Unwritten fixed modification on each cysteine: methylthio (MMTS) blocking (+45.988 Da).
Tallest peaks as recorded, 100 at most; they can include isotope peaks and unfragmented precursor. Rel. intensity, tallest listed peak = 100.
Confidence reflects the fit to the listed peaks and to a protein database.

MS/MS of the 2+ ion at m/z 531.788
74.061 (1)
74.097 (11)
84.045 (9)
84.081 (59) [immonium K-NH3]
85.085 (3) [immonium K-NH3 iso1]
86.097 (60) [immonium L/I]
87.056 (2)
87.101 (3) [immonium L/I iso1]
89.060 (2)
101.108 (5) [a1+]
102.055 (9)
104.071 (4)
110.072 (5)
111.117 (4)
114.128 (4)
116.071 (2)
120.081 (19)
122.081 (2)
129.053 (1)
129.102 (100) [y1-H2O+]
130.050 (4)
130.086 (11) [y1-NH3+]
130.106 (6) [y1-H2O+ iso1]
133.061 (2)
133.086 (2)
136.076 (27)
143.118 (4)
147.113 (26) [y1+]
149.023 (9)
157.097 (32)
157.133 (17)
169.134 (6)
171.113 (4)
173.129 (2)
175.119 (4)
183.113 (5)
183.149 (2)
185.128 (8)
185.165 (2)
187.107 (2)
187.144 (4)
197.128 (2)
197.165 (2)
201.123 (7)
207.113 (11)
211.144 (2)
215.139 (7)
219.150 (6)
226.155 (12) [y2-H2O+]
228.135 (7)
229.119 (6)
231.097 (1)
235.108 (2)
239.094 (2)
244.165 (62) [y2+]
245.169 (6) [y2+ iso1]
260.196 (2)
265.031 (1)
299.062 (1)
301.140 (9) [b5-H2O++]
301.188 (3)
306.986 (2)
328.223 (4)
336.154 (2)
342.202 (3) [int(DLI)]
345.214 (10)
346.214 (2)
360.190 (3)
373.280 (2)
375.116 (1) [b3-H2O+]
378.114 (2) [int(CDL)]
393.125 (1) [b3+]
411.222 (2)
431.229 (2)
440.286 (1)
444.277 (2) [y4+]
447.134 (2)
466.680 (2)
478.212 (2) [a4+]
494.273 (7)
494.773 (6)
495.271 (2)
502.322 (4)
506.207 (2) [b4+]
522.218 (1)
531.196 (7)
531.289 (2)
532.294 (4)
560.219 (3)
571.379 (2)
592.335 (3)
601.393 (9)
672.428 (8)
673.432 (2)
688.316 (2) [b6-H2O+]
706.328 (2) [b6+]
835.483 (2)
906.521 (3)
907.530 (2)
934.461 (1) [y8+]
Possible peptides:
#1 KCDLISIPK - 99%
Theoretical neutral mass: 1061.5613 Da
Explained intensity: 51%
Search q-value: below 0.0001
Protein match: Coronin-1C (CORO1C, Q9ULV4)
Protein's organism: Homo sapiens

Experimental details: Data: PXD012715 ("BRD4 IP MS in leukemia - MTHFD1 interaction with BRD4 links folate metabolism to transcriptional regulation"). The biological material was derived from Homo sapiens. Experimental condition: material: nuclear extract of leukemia cells; extract: BRD4 immunopurification, on-bead digest. Digest: trypsin. Setup: Q Exactive, HCD.